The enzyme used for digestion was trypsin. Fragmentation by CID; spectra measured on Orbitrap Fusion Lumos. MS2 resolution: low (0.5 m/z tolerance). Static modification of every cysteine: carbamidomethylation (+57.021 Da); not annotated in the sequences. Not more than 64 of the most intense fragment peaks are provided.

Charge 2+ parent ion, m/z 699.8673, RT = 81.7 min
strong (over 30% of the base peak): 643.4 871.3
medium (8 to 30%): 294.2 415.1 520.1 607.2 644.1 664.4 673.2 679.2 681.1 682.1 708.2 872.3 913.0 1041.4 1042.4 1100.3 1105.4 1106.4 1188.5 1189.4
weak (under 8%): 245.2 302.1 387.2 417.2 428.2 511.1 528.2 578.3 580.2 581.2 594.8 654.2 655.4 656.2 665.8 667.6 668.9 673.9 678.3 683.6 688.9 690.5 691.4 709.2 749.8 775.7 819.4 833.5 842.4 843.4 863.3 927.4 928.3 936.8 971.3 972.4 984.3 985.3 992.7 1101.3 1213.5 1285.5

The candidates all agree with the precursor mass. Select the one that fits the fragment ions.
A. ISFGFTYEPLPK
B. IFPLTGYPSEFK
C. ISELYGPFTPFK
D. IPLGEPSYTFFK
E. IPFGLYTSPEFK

Candidate E, IPFGLYTSPEFK.

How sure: confident, 99%
Peak identities: 643.4 is y11++, 871.3 is y7, 1041.4 is y9, 1105.4 is b10, 1188.5 is y10, 415.1 is b4, 294.2 is y2, 607.2 is y5, 708.2 is y6, 520.1 is y4, 1106.4 is b10 isotope, 1042.4 is y9 isotope, 673.2 is b6-H2O, 1189.4 is y10 isotope, 872.3 is y7 isotope, 528.2 is b5, 709.2 is y6 isotope, 984.3 is y8, 387.2 is a4, 1285.5 is y11, 594.8 is y10++, 985.3 is y8 isotope